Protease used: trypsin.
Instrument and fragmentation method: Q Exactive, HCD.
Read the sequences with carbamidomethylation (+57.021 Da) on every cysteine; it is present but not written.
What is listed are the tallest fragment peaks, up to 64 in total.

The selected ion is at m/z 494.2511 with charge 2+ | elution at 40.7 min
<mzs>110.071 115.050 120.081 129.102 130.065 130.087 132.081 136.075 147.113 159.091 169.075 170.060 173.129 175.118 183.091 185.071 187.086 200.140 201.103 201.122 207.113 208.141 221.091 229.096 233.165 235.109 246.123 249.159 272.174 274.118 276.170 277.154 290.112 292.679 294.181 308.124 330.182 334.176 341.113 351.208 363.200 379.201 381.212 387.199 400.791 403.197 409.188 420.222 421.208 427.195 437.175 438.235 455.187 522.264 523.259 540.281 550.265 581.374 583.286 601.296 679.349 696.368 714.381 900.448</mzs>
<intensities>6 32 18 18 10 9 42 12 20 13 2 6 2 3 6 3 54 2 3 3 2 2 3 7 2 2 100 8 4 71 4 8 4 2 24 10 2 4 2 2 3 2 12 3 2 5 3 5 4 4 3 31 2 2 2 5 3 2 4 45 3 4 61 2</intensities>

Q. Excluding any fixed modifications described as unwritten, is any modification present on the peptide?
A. No, none.

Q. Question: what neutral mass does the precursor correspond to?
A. Result 986.488 Da; calc: (m/z − 1.00728) × 2.

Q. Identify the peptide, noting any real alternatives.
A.
1) SWLYGSFK (99%)

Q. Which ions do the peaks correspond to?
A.
120.081 → F immonium
129.102 → y1-18
130.087 → y1-17
136.075 → Y immonium
147.113 → y1
159.091 → W immonium
207.113 → int(SF-28)
221.091 → int(YG)
235.109 → int(SF)
246.123 → a2
274.118 → b2
276.170 → y2-18
277.154 → y2-17
290.112 → int(YGS-18)
294.181 → y2
308.124 → int(YGS)
334.176 → int(LYG)
363.200 → y3-18
381.212 → y3
387.199 → b3
420.222 → y4-18
421.208 → y4-17
438.235 → y4
550.265 → b4
583.286 → y5-18
601.296 → y5
696.368 → y6-18
714.381 → y6

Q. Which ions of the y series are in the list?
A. y1, y2, y3, y4, y5 and y6.

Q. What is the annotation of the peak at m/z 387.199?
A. m/z 387.199 is b3: the first 3 residues (SWL), charge 1+.

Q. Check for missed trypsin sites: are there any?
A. Missed cleavages: none.

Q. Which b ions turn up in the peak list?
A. b2, b3 and b4.